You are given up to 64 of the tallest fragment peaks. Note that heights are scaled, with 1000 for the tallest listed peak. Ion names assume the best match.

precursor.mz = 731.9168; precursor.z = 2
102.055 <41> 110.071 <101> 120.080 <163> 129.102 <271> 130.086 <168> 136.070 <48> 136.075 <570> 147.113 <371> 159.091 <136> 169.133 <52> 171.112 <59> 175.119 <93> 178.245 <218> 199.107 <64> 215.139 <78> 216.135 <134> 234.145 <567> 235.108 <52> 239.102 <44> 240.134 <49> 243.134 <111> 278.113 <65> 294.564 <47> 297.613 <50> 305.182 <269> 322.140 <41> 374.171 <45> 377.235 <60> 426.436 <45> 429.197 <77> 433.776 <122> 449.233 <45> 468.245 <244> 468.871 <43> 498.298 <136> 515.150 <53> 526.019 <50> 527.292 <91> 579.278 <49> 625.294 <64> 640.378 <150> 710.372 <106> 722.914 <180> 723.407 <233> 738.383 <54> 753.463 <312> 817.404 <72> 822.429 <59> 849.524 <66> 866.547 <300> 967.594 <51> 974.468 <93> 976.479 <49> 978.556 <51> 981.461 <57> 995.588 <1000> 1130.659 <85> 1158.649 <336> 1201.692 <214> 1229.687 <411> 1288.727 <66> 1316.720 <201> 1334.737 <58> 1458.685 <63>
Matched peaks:
147.113,y1
234.145,y2
305.182,y3
468.245,y4
710.372,y6
527.292,b4
640.378,b5
753.463,b6
377.235,b6 2+
866.547,b7
433.776,b7 2+
995.588,b8
498.298,b8 2+
1158.649,b9
1229.687,b10
1316.720,b11
129.102,y1-H2O
130.086,y1-NH3
216.135,y2-H2O
579.278,y5-H2O
849.524,b7-NH3
978.556,b8-NH3
967.594,a8
1130.659,a9
1201.692,a10
1288.727,a11
722.914,precursor-H2O 2+
723.407,precursor-NH3 2+
215.139,internal-EL-CO
235.108,internal-YA
243.134,internal-EL
322.140,internal-YAS
102.055,immonium E
136.075,immonium Y
Peptide matches:
- RIQELILEYASK (prob. 99%)

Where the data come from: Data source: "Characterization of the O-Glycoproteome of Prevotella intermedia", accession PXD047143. The sample was taken from Prevotella intermedia ATCC 25611 = DSM 20706. Sample conditions: strain: ATCC 25611. Digestion of the proteins employed trypsin. The instrument used was Orbitrap Fusion Lumos.